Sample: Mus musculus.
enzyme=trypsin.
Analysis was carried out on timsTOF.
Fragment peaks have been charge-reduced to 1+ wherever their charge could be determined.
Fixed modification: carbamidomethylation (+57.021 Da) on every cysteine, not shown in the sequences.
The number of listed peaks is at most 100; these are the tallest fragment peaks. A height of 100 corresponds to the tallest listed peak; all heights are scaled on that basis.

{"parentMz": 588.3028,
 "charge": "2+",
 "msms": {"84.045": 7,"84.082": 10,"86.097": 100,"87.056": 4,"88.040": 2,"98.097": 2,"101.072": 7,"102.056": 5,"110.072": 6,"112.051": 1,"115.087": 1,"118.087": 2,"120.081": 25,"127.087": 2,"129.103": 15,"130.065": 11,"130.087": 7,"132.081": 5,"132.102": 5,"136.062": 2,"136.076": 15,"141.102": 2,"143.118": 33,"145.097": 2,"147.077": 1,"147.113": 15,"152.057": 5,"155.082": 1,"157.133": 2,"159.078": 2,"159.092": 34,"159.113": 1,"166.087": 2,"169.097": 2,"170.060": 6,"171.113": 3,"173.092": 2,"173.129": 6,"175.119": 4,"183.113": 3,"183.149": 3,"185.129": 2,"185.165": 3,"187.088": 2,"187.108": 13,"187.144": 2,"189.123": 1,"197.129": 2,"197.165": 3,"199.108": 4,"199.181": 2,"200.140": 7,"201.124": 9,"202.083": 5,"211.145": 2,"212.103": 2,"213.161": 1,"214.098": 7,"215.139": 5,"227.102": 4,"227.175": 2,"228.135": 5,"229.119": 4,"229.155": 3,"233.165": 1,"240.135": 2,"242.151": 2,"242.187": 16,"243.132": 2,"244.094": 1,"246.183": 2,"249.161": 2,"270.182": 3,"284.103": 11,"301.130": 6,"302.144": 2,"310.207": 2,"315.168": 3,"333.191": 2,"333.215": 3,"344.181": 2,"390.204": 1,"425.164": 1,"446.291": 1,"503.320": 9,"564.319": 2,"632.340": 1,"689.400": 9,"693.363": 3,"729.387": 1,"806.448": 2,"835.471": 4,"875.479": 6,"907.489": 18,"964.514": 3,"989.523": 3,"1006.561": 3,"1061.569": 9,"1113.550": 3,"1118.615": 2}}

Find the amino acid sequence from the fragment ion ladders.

The precursor at m/z 588.3028, charge 2+, has a neutral mass of 1174.591 Da.

y series (read from the C-terminus; start 19.018, water plus a proton):
y1 147.113: +128.095 = K
y2 246.183: +99.070 = V
y3 333.215: +87.032 = S
y5 503.320: +170.105 = a gap that fits A + V, or G + L/I (order open)
y6 689.400: +186.080 = W
y7 875.479: +186.079 = W
y8 989.523: +114.044 = N
MH+ minus the last y ion: 186.08 = W

What the steps support is WNWW{170.105}SVK; they leave the rest open.

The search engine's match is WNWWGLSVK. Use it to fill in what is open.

170.105 = GL (calculated 170.106)
Calculated mass 1174.592 Da; observed 1174.591 Da.

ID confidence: 99%
Assigned peaks: 84.082 (immonium K-NH3); 86.097 (immonium L/I); 87.056 (immonium N); 129.103 (y1-H2O); 130.087 (y1-NH3); 147.113 (y1); 159.092 (immonium W); 215.139 (y4-NH3^2); 229.155 (y2-NH3); 246.183 (y2); 284.103 (b2-NH3); 301.130 (b2); 333.215 (y3); 503.320 (y5); 689.400 (y6); 875.479 (y7); 989.523 (y8)